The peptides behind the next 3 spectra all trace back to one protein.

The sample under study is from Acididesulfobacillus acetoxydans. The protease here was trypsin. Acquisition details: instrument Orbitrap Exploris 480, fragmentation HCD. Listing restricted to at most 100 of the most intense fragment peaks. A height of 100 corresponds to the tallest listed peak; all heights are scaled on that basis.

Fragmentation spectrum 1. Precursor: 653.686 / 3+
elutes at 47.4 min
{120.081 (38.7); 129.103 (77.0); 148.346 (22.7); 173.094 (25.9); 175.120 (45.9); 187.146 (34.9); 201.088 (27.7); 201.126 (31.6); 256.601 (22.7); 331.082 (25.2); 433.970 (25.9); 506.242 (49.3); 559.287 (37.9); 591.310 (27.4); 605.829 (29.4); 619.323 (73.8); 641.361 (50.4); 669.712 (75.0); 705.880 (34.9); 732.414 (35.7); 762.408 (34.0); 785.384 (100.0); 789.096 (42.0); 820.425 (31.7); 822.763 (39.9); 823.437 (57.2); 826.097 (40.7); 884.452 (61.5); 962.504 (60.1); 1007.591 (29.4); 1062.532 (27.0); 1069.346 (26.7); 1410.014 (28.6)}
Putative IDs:
1. RDSLSPEVLTELIEAMR (confident, 99%)
Fragment assignments:
y1	175.120
y4	506.242
b5	559.287
y5	619.323
y6	732.414
b7	785.384
b8	884.452
y8	962.504

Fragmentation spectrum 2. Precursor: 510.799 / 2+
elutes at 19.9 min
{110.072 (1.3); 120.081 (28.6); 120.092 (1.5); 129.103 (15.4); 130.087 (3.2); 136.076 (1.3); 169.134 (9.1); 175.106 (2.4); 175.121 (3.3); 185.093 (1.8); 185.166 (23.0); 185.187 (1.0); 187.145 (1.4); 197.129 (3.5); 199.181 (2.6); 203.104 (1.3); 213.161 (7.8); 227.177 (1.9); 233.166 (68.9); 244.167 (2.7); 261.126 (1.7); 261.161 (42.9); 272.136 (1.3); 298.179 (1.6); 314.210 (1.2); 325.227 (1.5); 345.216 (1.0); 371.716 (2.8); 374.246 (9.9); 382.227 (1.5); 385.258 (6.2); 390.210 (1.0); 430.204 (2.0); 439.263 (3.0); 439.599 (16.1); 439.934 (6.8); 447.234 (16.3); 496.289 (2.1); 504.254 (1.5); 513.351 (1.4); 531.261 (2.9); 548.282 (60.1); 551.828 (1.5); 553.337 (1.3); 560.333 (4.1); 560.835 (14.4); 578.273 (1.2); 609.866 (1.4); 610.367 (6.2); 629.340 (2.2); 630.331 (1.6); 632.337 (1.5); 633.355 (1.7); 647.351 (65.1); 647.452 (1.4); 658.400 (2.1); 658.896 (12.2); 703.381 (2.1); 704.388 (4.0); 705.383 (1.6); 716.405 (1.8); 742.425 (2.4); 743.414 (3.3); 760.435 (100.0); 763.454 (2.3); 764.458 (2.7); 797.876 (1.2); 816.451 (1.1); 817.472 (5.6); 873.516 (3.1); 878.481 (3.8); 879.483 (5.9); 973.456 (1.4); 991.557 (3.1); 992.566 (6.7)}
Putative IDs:
1. FIIVTGTNR (confident, 99%)
Fragment assignments:
imm F	120.081
y1	175.121
II-CO internal	199.181
II internal	227.177
a2	233.166
b2	261.161
y2-NH3	272.136
IVT internal	314.210
y7-H2O 2+	371.716
b3	374.246
y3	390.210
y4-NH3	430.204
y4	447.234
y5	548.282
y6-H2O	629.340
y6	647.351
y7-H2O	742.425
y7-NH3	743.414
y7	760.435
y8	873.516
Probably co-isolated: LVPVKLDSYKPLR [z=3] - b2 213.161, y3 385.258, y4 513.351, y6 763.454, y7 878.481, y8 991.557

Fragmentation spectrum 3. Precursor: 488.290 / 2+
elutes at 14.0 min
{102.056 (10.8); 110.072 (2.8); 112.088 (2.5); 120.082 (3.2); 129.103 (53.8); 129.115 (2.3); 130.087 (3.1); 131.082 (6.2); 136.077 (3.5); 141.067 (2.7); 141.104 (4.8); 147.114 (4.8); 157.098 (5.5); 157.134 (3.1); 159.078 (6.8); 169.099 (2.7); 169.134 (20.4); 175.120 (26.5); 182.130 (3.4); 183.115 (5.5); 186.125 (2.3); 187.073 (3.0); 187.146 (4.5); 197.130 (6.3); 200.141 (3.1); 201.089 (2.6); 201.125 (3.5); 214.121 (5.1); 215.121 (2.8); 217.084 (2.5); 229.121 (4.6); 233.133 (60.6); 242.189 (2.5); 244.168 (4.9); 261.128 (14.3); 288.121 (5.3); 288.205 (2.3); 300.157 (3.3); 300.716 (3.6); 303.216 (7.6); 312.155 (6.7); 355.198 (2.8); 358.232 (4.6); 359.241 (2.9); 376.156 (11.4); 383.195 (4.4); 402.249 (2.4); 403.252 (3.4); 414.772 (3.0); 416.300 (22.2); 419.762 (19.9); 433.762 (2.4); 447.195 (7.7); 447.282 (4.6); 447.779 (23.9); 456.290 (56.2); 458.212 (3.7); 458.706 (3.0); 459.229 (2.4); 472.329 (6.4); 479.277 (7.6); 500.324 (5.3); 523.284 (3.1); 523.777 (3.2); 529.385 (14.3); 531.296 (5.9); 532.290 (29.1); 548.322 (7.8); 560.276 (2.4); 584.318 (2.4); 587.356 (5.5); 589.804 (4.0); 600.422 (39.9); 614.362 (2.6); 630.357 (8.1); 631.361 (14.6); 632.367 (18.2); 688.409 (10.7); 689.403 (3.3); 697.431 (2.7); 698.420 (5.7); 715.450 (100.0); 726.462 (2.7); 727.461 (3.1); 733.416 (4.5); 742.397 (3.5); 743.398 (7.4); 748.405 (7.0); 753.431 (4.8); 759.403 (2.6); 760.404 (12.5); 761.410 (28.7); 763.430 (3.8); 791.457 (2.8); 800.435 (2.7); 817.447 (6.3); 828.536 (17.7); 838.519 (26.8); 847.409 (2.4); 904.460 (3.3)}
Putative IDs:
1. M[+15.9949]LDAILKR (confident, 99%)
Fragment assignments:
imm R-NH3	112.088
imm R	129.115
y1	175.120
b2-CH4SO	197.130
a2	233.133
b2	261.128
LDA internal	300.157
y5 2+	300.716
y2	303.216
b3-CH4SO	312.155
y6 2+	358.232
b3	376.156
b4-CH4SO	383.195
y7 2+	414.772
y3	416.300
b4	447.195
prec-CH4SO 2+	456.290
y4	529.385
b5	560.276
y5	600.422
y6-NH3	698.420
y6	715.450
y7	828.536
Probably co-isolated: GGVEVENLR [z=2] - b3 214.121, y2 288.205, y3 402.249, y5 630.357, y6 759.403

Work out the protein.
Nitroreductase family (DEACI_1603, A0A8S0X4P0).

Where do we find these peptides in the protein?
MLDAILKR (1-8), RDSLSPEVLTELIEAMR (16-32), FIIVTGTNR (45-53).

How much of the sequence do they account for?
34 of 157 amino acid residues (22%).